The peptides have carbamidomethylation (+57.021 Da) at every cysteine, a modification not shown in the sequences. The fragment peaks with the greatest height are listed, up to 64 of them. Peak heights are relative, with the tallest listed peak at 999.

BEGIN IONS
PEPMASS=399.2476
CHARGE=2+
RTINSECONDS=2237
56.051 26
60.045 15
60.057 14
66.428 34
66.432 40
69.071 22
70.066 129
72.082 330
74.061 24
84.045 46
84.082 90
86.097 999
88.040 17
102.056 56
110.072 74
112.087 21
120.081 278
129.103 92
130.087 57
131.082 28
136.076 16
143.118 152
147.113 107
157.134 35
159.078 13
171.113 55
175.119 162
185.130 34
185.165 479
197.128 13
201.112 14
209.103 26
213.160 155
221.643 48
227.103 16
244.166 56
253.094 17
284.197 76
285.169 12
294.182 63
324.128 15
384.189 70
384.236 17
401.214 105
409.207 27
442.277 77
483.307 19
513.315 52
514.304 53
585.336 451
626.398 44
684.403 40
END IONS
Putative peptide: LVALPER
Estimated probability: 98%
Competing matches: none
Calculated monoisotopic mass: 796.4807 Da | Error: -0.1 ppm | Share of listed intensity explained: 71% | Bonds covered: 5 of 6 | From protein: Putative transcriptional regulator, GntR family (Pden_4380, A1BAA0) | Observed mass: 796.481 Da | Order taken from the database: P5-E6
Explained peaks: y1 at 175.119, y3 at 401.214, y4 at 514.304, y5 at 585.336, y6 at 684.403, b2 at 213.160, b3 at 284.197, y3-NH3 at 384.189, a2 at 185.165, internal-VA-CO at 143.118, internal-AL-CO at 157.134, internal-VA at 171.113, internal-AL at 185.130, internal-PE at 227.103, immonium P at 70.066, immonium V at 72.082, immonium E-H2O at 84.045, immonium L/I at 86.097, immonium E at 102.056, immonium R-NH3 at 112.087

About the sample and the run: This sample is of Paracoccus denitrificans PD1222 origin. Conditions of this sample: strain: PD1222; material: cells; time: mid-exponential phase; extract: SDS lysate, tryptic peptides (SP3). Peptides were produced with trypsin as the protease. Note that the instrument was Q Exactive.